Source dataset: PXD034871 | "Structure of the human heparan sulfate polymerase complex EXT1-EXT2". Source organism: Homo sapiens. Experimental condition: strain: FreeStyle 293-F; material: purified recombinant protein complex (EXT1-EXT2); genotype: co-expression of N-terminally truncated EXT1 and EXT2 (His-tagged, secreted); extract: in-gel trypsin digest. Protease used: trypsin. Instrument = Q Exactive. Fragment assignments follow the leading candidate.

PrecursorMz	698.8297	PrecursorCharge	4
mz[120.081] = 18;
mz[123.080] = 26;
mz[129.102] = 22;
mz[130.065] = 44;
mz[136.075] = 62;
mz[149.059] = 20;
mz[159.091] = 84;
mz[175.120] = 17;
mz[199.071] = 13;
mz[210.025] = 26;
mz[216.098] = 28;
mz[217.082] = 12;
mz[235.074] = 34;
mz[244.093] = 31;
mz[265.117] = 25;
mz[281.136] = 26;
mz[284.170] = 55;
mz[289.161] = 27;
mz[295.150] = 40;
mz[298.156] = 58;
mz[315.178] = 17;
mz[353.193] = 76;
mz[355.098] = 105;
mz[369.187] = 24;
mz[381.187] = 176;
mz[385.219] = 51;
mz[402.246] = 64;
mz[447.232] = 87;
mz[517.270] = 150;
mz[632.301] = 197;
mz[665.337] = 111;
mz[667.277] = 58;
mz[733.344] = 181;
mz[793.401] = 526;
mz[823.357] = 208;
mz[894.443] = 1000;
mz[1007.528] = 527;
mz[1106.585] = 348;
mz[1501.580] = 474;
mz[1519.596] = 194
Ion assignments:
m/z 120.081: imm(F)
m/z 129.102: y1-18
m/z 136.075: imm(Y)
m/z 159.091: imm(W)
m/z 199.071: int. ES-18
m/z 216.098: int. TN
m/z 217.082: int. ES
m/z 235.074: int. SM[+15.9949]
m/z 244.093: int. NE
m/z 284.170: y2
m/z 298.156: b2-17
m/z 315.178: b2
m/z 447.232: y3
m/z 665.337: y5
m/z 793.401: y7
m/z 823.357: b6
m/z 894.443: y8
m/z 1007.528: y9
m/z 1106.585: y10
Candidates, best first:
- WKYESEWTNEVSM[+15.9949]VLTGAAFYHK	85%
Modifications: oxidation on M13
Calculated mass: 2791.2952 Da
Precursor error: -2.0 ppm
Intensity explained: 62%
Cleavages seen: 9 of 22
Protein: Exostosin-2 (EXT2, Q93063)
Position in protein: 580-602
Species: Homo sapiens
Order taken from the database: W1-K2, Y3-E6, W7-M13, G17-A18, A19-F20, H22-K23